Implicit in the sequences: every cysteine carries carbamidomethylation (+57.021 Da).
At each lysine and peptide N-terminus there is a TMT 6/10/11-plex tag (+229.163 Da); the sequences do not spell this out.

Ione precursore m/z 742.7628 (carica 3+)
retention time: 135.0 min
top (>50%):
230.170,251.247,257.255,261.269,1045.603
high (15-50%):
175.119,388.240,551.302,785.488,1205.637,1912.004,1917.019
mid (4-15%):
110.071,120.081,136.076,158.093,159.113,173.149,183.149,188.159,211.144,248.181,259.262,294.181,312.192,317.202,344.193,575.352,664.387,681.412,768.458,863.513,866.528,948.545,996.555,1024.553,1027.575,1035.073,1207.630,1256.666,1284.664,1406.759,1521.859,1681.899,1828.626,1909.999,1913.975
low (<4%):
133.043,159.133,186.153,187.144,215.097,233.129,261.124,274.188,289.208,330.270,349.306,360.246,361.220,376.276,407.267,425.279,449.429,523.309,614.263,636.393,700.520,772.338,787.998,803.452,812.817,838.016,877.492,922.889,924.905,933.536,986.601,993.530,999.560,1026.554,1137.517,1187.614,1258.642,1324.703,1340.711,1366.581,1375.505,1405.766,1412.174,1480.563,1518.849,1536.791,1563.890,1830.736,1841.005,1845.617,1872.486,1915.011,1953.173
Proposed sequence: SAYIKCPYPLTISVR
Match probability: 99%
PTMs: only the fixed ones
Precursor error: +0.8 ppm
Explained intensity: 40%
Cleavages seen: 12 of 14
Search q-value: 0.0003
From protein: SUEL-type lectin domain-containing protein (MGAL_10B065918, A0A8B6CG91)
Protein positions: 31-45
Measured neutral mass: 2225.267 Da
Residues whose order the peaks leave open: P9-L10, T11-I12
Fragment ions: {"y1": 175.119, "y2": 274.188, "y3": 361.220, "y5": 575.352, "y7": 785.488, "y8": 948.545, "y9": 1045.603, "y9^2+": 523.309, "y10": 1205.637, "b1": 317.202, "b2": 388.240, "b3": 551.302, "b4": 664.387, "b12^2+": 933.536, "y1-NH3": 158.093, "y3-NH3": 344.193, "y7-NH3": 768.458, "y10-H2O": 1187.614, "a1": 289.208, "a2": 360.246, "a4": 636.393, "internal PLT-H2O": 294.181, "internal PLT": 312.192, "internal PLTI": 425.279, "imm(C(cam))": 133.043, "imm(Y)": 136.076, "intact tag": 230.170}

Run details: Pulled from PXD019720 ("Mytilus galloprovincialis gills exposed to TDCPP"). The sample was sourced from Mytilus galloprovincialis. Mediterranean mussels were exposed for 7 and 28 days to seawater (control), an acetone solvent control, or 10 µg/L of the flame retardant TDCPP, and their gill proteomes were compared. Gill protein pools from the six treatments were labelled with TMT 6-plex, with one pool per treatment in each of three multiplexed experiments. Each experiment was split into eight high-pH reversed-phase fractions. The digestion used trypsin. The instrument used was LTQ Orbitrap Elite.